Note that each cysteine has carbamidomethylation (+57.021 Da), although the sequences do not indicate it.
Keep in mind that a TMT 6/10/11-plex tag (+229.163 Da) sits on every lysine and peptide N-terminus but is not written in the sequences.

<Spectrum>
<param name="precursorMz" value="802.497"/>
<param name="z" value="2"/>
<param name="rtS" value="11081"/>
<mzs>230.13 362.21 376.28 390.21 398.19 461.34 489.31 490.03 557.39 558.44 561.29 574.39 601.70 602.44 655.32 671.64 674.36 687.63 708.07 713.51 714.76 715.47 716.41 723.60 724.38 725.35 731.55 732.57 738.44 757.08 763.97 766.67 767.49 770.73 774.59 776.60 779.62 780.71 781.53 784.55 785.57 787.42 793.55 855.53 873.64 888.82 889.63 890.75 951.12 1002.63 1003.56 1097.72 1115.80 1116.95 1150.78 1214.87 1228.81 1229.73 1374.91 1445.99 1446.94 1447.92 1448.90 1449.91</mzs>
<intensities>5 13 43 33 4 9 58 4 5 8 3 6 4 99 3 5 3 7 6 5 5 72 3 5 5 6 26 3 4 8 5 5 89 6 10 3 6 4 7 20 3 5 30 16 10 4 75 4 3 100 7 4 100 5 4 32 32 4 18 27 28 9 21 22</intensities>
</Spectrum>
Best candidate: CVLLSAELLK
Conf.: almost certain
Competing matches: -
Bonds covered: 5 of 9
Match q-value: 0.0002
Protein match: Trafficking protein particle complex subunit 8 (TRAPPC8, Q9Y2L5)
Observed mass: 1602.979 Da
Labelled peaks: 362.21 -> a1, 376.28 -> y1, 390.21 -> b1, 461.34 -> a2, 489.31 -> b2, 558.44 -> y8++, 574.39 -> a3, 602.44 -> b3 or y3, 687.63 -> a4, 713.51 -> y4-H2O, 715.47 -> b4, 716.41 -> b4 M+1, 731.55 -> y4, 732.57 -> y4 M+1, 774.59 -> a5, 784.55 -> b5-H2O or y5-H2O, 793.55 -> precursor-H2O++, 855.53 -> b6-H2O, 873.64 -> b6, 889.63 -> y6, 890.75 -> y6 M+1, 1002.63 -> y7 or b7, 1115.80 -> y8, 1116.95 -> y8 M+1, 1214.87 -> y9, 1228.81 -> b9, 1229.73 -> b9 M+1

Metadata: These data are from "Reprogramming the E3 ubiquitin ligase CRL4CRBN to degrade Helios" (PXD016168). In terms of species, the sample is from Homo sapiens. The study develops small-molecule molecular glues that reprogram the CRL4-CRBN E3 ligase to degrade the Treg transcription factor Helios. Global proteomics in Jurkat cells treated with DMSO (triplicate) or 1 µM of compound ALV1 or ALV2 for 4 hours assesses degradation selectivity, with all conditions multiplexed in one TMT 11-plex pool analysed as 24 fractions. Conditions of this sample: run type: fraction series; strain: Jurkat; material: cells; health: T-cell acute lymphoblastic leukemia cell line; time: 4 hours; tmt channels: vehicle (DMSO) x3, ALV1 1 µM, ALV2 1 µM; fraction: 24. Peptides were produced with trypsin as the protease. Instrument: Orbitrap Fusion Lumos; fragmentation: CID. Fragment m/z values are accurate only to about 0.5.